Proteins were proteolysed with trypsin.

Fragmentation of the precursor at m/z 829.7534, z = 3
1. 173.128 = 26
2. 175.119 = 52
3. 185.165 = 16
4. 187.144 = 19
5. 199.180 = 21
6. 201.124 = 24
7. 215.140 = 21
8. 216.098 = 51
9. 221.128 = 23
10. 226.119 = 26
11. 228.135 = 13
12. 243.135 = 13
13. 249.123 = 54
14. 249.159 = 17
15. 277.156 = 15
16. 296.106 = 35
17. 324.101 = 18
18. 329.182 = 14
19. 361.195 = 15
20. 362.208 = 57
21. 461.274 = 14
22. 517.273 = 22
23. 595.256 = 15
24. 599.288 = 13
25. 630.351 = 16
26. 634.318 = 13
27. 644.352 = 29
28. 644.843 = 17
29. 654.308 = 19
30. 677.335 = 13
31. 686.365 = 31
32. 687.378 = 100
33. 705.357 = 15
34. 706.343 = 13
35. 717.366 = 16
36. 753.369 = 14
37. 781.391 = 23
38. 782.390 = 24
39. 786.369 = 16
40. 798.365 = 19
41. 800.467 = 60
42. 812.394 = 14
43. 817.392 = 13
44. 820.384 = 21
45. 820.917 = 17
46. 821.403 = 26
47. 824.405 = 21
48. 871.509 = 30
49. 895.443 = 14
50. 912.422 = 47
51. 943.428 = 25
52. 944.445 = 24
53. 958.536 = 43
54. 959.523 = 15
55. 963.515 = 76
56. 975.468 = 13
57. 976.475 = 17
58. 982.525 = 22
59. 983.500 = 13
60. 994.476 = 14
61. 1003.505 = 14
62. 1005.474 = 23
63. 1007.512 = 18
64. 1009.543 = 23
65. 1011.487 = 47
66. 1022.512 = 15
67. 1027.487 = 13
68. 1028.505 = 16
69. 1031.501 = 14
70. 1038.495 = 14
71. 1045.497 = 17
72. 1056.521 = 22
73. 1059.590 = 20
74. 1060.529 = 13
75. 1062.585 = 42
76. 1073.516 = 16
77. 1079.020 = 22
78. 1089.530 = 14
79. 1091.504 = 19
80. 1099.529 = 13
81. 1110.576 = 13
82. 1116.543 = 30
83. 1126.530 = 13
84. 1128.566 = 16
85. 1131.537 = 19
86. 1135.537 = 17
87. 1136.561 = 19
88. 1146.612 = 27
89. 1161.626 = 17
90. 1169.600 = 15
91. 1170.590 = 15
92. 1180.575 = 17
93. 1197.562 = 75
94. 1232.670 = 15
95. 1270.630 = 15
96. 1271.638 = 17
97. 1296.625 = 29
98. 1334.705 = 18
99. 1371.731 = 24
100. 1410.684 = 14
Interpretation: YKDNIFYTAPGASTSAIGINIDR
Reliability: 99%
Mods: none
Precursor error: -2.3 ppm
Matched intensity: 31%
Backbone bonds with an ion: 15 of 22
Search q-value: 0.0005
Observed mass: 2486.238 Da
Order not fixed by the main ion series: Y1-I5, P10-G11, N20-D22
Interpreted peaks: 175.119 (y1); 216.098 (internal GAS); 226.119 (internal APG); 329.182 (internal SAIG); 517.273 (y4); 630.351 (y5); 634.318 (b5); 686.365 (y14^2); 687.378 (y6); 706.343 (b13-NH3^2); 781.391 (b6); 800.467 (y7); 871.509 (y8); 944.445 (b7); 958.536 (y9); 1027.487 (b8-H2O); 1045.497 (b8); 1059.590 (y10); 1089.530 (y21-H2O^2); 1099.529 (b9-NH3); 1116.543 (b9); 1146.612 (y11); 1270.630 (b11); 1271.638 (b11 13C); 1371.731 (y14); 1410.684 (b13-H2O)